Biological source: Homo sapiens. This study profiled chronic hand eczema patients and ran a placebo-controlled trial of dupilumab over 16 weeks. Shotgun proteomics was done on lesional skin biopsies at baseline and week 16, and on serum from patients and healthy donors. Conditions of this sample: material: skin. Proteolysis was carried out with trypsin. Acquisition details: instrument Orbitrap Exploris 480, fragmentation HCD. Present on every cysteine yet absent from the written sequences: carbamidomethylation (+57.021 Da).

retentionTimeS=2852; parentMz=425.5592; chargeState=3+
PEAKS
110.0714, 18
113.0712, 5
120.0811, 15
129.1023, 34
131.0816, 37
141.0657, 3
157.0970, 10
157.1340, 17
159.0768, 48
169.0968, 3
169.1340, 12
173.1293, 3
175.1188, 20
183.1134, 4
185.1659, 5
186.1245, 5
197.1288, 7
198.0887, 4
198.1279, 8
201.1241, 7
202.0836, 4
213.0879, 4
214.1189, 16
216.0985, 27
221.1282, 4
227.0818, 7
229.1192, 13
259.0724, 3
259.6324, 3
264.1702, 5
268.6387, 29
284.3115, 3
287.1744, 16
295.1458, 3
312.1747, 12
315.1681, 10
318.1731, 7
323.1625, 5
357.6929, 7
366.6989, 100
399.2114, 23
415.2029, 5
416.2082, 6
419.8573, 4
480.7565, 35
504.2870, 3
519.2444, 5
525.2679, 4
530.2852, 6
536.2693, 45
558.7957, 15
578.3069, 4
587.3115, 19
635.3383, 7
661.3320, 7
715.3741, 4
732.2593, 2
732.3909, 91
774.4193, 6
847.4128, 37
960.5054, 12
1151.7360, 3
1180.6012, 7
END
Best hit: TGGVIDPVHSHR
Match probability: 99%
Close rivals: n/a
Mods: none
Theoretical neutral mass: 1273.6527 Da
Error: +2.4 ppm
Ion assignments:
* 175.12 = y1
* 312.17 = y2
* 399.21 = y3
* 536.27 = y4
* 268.64 = y4^2
* 635.34 = y5
* 318.17 = y5^2
* 732.39 = y6
* 366.70 = y6^2
* 847.41 = y7
* 960.51 = y8
* 480.76 = y8^2
* 530.29 = y9^2
* 558.80 = y10^2
* 587.31 = y11^2
* 159.08 = b2
* 216.10 = b3
* 315.17 = b4
* 519.24 = y4-17
* 259.63 = y4-18^2
* 357.69 = y6-18^2
* 415.20 = y7-18^2
* 578.31 = y11-18^2
* 141.07 = b2-18
* 198.09 = b3-18
* 525.27 = b6-18
* 131.08 = a2
* 287.17 = a4
* 129.10 = int GV-28
* 157.10 = int GV
* 169.13 = int PV-28
* 197.13 = int PV
* 201.12 = int ID-28
* 213.09 = int DP
* 214.12 = int GGV
* 229.12 = int ID
* 110.07 = H immonium